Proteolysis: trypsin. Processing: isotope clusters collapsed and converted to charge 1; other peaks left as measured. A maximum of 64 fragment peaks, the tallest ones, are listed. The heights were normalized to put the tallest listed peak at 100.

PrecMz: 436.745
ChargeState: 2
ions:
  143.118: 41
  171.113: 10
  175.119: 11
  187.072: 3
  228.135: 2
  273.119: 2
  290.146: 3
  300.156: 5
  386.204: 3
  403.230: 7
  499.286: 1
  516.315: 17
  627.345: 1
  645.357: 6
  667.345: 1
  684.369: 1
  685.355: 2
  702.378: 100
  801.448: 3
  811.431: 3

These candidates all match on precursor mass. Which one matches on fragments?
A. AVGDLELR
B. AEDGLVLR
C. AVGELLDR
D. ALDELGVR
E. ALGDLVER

The answer is C.

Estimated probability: 0.99
Ion assignments: 702.378 -> y6; 143.118 -> a2; 516.315 -> y4; 175.119 -> y1; 171.113 -> b2; 403.230 -> y3; 645.357 -> y5; 300.156 -> int(GEL); 801.448 -> y7; 187.072 -> int(GE); 290.146 -> y2; 386.204 -> y3-NH3; 685.355 -> y6-NH3; 273.119 -> y2-NH3; 228.135 -> b3; 627.345 -> y5-H2O; 684.369 -> y6-H2O; 499.286 -> y4-NH3